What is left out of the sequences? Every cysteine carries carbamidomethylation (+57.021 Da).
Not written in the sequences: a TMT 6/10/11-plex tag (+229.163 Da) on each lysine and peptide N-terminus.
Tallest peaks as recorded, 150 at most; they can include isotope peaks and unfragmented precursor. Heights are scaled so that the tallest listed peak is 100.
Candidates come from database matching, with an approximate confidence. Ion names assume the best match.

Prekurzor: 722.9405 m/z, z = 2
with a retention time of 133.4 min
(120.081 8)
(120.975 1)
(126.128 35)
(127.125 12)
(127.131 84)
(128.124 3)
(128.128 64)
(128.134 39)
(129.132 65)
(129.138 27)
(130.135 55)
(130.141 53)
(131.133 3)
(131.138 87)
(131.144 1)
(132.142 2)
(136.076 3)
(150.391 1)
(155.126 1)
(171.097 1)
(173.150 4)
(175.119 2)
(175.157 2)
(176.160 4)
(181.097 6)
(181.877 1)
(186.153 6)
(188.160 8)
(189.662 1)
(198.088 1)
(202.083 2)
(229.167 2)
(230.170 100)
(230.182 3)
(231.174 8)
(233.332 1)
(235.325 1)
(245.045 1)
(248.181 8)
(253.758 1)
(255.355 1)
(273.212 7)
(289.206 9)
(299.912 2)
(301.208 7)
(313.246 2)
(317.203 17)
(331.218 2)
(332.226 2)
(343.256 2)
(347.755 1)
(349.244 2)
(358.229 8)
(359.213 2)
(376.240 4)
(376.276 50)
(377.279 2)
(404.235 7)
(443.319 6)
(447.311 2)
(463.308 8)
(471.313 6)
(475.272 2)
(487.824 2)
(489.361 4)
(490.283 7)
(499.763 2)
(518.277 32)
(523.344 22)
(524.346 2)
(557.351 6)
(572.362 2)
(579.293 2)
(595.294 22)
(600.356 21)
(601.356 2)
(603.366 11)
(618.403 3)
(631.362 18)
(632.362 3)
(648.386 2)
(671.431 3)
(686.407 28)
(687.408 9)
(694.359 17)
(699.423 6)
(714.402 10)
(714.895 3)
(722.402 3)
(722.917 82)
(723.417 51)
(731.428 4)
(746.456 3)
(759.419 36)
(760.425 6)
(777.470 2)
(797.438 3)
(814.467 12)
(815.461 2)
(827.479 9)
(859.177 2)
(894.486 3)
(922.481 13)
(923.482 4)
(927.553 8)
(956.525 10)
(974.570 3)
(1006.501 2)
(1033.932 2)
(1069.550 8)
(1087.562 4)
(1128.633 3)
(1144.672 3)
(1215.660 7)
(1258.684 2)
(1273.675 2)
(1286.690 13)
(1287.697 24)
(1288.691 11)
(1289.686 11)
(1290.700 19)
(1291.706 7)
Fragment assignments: 126.13 tag reporter | 127.13 tag reporter | 127.13 tag reporter | 128.12 tag reporter | 128.13 tag reporter | 128.13 tag reporter | 129.13 tag reporter | 129.14 tag reporter | 130.14 tag reporter | 130.14 tag reporter | 131.13 tag reporter | 131.14 tag reporter | 131.14 tag reporter | 132.14 tag reporter isotope | 230.17 whole tag | 231.17 whole tag isotope | 273.21 a1 | 301.21 b1 | 358.23 b2 | 376.28 y1 | 377.28 y1 isotope | 443.32 a3 | 471.31 b3 | 489.36 y2 | 572.36 a4 | 600.36 b4 | 601.36 b4 isotope | 618.40 y3 | 671.43 a5 | 699.42 b5 | 746.46 y4 | 827.48 b6 | 956.53 b7 | 974.57 y6 | 1144.67 y8
Match: AGIEVQEIK
Certainty: high
Modifications: only the fixed ones | Mass error: -2.6 ppm | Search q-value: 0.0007 | Protein match: Peptidyl-glycine alpha-amidating monooxygenase (PAM, P19021) | Residues: 820-828 | Species: Homo sapiens | Order taken from the database: none
Looks chimeric with: SSNLQYFK [z=2] - 404.24 b2 | 518.28 b3 | 523.34 y2 | 631.36 b4 | 686.41 y3 | 759.42 b5 | 814.47 y4 | 922.48 b6 | 927.55 y5 | 1069.55 b7 | 1128.63 y7

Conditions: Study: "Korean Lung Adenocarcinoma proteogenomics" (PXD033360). Organism(s): Homo sapiens. Recorded for this sample: material: lung tissue; clinical group: never-smoker lung adenocarcinoma without EGFR or ALK alteration; extract: tryptic peptides, high-pH reversed-phase fraction, global proteome; fraction: 13. Proteolysis: trypsin. How were the spectra acquired? On Q Exactive, using HCD.